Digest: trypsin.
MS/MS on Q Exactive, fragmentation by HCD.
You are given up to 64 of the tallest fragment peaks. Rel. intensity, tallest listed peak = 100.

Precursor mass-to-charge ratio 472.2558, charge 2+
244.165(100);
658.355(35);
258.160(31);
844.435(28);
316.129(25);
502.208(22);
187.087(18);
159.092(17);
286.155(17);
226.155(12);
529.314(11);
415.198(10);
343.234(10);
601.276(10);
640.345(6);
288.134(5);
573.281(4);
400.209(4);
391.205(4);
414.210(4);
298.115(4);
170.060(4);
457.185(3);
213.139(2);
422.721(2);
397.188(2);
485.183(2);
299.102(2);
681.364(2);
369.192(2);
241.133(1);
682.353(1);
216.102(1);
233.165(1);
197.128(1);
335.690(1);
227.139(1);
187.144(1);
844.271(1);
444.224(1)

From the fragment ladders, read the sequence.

Neutral mass 942.497 Da (precursor m/z 472.2558, 2+).

y ladder from the C-terminus, baseline water + proton = 19.018:
y2 244.165: +225.147 = a gap that fits K + P (order open)
y3 343.234: +99.069 = V
y4 529.314: +186.080 = W
y5 658.355: +129.041 = E
y6 844.435: +186.080 = W
From the end of the y ladder to the whole peptide (MH+): 99.07 = V

Beginning at a proton (1.007), read the b ions from the N-terminus:
b2 286.155: +285.148 = a gap that fits E + R, or V + W (order open)
b3 415.198: +129.043 = E
b4 601.276: +186.078 = W
MH+ minus water minus the last b ion: 324.22 = an unresolved gap

These singly charged ions give only part of the sequence: VWEWV<225.147>.

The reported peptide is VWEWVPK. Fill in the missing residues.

The gap of 225.147 is PK, calculated 225.148.
The peptide's calculated mass is 942.496 Da.

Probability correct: 99%
Peak labels:
mz,ion
244.165,y2
343.234,y3
529.314,y4
658.355,y5
844.435,y6
422.721,y6^2
286.155,b2
415.198,b3
601.276,b4
226.155,y2-H2O
227.139,y2-NH3
640.345,y5-H2O
414.210,y6-NH3^2
397.188,b3-H2O
258.160,a2
573.281,a4
197.128,int(VP)
288.134,int(WE-CO)
316.129,int(WE)
502.208,int(WEW)
159.092,immonium W